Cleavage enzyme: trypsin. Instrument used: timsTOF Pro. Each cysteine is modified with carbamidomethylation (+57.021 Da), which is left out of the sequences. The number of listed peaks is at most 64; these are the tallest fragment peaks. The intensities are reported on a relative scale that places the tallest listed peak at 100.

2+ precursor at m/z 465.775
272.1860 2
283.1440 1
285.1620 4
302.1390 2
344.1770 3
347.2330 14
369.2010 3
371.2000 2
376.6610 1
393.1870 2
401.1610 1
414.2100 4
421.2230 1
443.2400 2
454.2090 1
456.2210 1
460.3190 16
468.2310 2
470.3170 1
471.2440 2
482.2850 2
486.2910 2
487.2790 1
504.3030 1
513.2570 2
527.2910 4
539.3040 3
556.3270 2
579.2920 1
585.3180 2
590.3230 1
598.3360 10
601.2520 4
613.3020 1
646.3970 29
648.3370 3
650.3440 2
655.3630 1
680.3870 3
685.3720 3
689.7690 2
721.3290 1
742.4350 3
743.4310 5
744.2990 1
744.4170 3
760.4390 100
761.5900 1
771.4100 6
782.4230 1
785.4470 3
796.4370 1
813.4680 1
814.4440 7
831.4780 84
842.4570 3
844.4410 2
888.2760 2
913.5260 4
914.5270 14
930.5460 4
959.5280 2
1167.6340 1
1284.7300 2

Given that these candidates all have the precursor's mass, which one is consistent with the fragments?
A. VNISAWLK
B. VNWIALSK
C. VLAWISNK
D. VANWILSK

Best fit: D
Ion matches (b and y): 1 for A, 2 for B, 1 for C and 6 for D.

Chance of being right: 99%
Fragment assignments:
760.4390	y6+
831.4780	y7+
646.3970	y5+
460.3190	y4+
347.2330	y3+
814.4440	y7-NH3+
285.1620	b3+
930.5460	parent+
742.4350	y6-H2O+
680.3870	b6-NH3+
471.2440	b4+
813.4680	y7-H2O+
454.2090	b4-NH3+